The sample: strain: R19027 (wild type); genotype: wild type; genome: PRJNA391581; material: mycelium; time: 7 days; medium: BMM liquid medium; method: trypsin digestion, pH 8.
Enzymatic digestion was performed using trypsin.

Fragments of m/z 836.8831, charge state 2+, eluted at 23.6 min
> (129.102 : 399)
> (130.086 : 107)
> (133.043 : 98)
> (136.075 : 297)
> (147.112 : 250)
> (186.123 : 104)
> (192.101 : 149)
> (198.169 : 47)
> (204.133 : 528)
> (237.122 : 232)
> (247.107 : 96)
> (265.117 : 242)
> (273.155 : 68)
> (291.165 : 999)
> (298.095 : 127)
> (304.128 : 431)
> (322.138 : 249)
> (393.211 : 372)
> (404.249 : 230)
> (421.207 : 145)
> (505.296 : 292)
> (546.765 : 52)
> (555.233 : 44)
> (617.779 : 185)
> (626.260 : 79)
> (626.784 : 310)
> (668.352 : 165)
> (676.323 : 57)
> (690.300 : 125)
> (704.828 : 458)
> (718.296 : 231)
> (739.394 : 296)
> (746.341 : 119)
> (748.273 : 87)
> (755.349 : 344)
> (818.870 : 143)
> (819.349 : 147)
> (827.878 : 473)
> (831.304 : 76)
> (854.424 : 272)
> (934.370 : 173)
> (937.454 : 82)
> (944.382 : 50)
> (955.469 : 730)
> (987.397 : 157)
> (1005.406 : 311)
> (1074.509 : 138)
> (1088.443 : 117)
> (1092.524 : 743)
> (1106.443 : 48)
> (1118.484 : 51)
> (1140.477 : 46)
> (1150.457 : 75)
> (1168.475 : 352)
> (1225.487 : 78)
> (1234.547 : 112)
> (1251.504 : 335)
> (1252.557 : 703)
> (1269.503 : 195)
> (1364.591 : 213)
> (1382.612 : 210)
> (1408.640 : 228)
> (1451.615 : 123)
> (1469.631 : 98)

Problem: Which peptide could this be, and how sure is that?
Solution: YTGVC(cam)HTDAYTLSGK
Conf.: firm

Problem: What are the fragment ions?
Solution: 147.11 y1 +K; 204.13 y2 +G; 291.17 y3 +S; 404.25 y4 +L; 505.30 y5 +T; 668.35 y6 +Y; 739.39 y7 +A; 854.42 y8 +D; 955.47 y9 +T; 1092.52 y10 +H; 546.77 y10^2+; 1252.56 y11 +C(cam); 626.78 y11^2+; 676.32 y12^2+ +V; 1408.64 y13 +G; 704.83 y13^2+; 755.35 y14^2+ +T; 265.12 b2 +YT; 322.14 b3 +G; 421.21 b4 +V; 718.30 b6 +C(cam)H; 819.35 b7 +T; 934.37 b8 +D; 1005.41 b9 +A; 1168.48 b10 +Y; 1269.50 b11 +T; 1382.61 b12 +L; 1469.63 b13 +S; 129.10 y1-H2O; 130.09 y1-NH3; 186.12 y2-H2O; 273.16 y3-H2O; 937.45 y9-H2O; 1074.51 y10-H2O; 1234.55 y11-H2O; 617.78 y11-H2O^2+; 746.34 y14-H2O^2+; 247.11 b2-H2O; 304.13 b3-H2O; 987.40 b9-H2O; 1150.46 b10-H2O; 1251.50 b11-H2O; 626.26 b11-H2O^2+; 1364.59 b12-H2O; 1451.62 b13-H2O; 237.12 a2; 393.21 a4; 690.30 a6; 1140.48 a10; 827.88 precursor-H2O^2+; 298.10 int(C(cam)H); 133.04 Imm-C(cam); 136.08 Imm-Y

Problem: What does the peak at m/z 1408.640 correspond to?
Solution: Peak at m/z 1408.640, assigned y13: the last 13 residues (GVCHTDAYTLSGK), charge 1+.

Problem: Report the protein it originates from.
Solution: S-(hydroxymethyl)glutathione dehydrogenase (SMACR_06557, A0A8S8ZYN4), residues 44 to 58.

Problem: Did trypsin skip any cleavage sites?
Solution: The peptide contains none.

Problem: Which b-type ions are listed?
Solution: b2, b3, b4, b6, b7, b8, b9, b10, b11, b12 and b13.